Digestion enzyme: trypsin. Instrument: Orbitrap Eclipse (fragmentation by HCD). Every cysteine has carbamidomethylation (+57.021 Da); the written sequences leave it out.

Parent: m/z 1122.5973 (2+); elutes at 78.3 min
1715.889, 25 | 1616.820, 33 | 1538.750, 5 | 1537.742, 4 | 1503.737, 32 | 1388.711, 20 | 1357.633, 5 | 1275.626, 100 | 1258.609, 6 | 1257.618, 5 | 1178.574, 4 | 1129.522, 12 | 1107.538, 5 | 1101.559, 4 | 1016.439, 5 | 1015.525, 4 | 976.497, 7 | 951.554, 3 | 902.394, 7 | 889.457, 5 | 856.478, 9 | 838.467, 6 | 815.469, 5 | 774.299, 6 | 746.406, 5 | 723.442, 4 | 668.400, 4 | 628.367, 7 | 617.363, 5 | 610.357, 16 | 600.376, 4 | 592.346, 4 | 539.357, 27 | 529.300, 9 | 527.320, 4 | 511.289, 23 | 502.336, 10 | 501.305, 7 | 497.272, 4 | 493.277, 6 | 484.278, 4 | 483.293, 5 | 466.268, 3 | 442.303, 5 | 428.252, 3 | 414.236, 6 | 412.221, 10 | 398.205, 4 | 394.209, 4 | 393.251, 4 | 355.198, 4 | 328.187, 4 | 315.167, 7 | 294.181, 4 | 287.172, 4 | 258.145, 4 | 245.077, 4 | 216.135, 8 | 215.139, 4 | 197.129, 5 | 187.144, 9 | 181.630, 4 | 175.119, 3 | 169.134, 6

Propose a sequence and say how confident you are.
TIGTGVVIDIPAMTEEDKNIK, 99%

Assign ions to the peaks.
502.336 -> y4, 617.363 -> y5, 746.406 -> y6, 976.497 -> y8, 1107.538 -> y9, 1178.574 -> y10, 1275.626 -> y11, 1388.711 -> y12, 1503.737 -> y13, 1616.820 -> y14, 1715.889 -> y15, 1015.525 -> y19++, 215.139 -> b2, 529.300 -> b6, 628.367 -> b7, 856.478 -> b9, 1257.618 -> y11-H2O, 1258.609 -> y11-NH3, 197.129 -> b2-H2O, 355.198 -> b4-H2O, 412.221 -> b5-H2O, 511.289 -> b6-H2O, 610.357 -> b7-H2O, 723.442 -> b8-H2O, 838.467 -> b9-H2O, 951.554 -> b10-H2O, 187.144 -> a2, 501.305 -> a6, 600.376 -> a7, 245.077 -> int(ED), 258.145 -> int(TGV), 315.167 -> int(GTGV), 328.187 -> int(VID)

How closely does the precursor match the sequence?
Computed m/z 1122.5932, giving +3.6 ppm error.